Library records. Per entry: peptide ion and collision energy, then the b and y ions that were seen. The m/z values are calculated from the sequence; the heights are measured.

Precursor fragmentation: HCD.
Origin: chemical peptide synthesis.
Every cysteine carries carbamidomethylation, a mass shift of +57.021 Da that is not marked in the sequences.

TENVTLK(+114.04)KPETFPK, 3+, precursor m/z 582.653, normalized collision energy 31
147.113 6 y1
231.098 61 b2
244.166 52 y2
345.140 26 b3
359.692 6 y6++
391.234 7 y3
423.740 4 y7++
444.209 6 b4
492.282 8 y4
544.809 23 y8++
601.351 25 y9++
621.324 3 y5
651.874 92 y10++
701.409 39 y11++
718.377 46 y6
758.430 100 y12++
822.951 16 y13++
846.472 24 y7
900.479 2 b7
1088.610 12 y8
1201.694 4 y9
1302.742 6 y10

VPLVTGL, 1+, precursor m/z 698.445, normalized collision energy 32
189.123 3 y2
197.128 32 b2
290.171 8 y3
310.213 100 b3
389.239 8 y4
409.281 37 b4
502.324 1 y5
510.329 15 b5
567.350 4 b6
599.376 19 y6

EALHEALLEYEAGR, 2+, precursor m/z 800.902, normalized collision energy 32
175.119 16 y1
201.087 14 b2
232.140 3 y2
303.178 18 y3
314.171 3 b3
432.220 4 y4
451.230 31 b4
580.273 21 b5
595.283 21 y5
644.320 53 y11++
651.310 13 b6
700.862 11 y12++
724.326 28 y6
736.381 6 y13++
764.394 8 b7
837.410 38 y7
877.478 3 b8
950.494 39 y8
1006.520 3 b9
1021.531 100 y9
1150.574 90 y10
1287.633 23 y11
1369.663 3 b12
1400.717 3 y12

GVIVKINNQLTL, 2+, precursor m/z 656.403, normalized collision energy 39
132.102 27 y1
157.097 49 b2
233.150 79 y2
270.181 100 b3
346.234 2 y3
369.250 22 b4
419.761 3 b8++
483.790 2 b9++
497.345 5 b5
610.429 20 b6
724.472 8 b7
838.515 9 b8
943.557 3 y8
966.573 7 b9
1042.625 1 y9

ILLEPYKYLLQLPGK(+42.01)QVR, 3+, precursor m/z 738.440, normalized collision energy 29
175.119 3 y1
227.175 25 b2
274.187 1 y2
340.259 7 b3
363.716 33 y6++
402.246 1 y3
420.259 3 y7++
469.302 7 b4
510.792 2 b8++
567.334 2 b9++
572.352 2 y4
623.876 1 b10++
629.373 7 y5
687.905 2 b11++
726.426 100 y6
742.951 2 y12++
839.510 15 y7
857.513 1 b7
873.009 11 y14++
937.530 3 y15++
967.568 10 y8
994.072 6 y16++
1020.576 10 b8
1050.614 1 y17++
1080.652 5 y9
1133.661 8 b9
1193.736 3 y10
1246.745 5 b10
1356.800 3 y11
1374.803 3 b11
1487.887 1 b12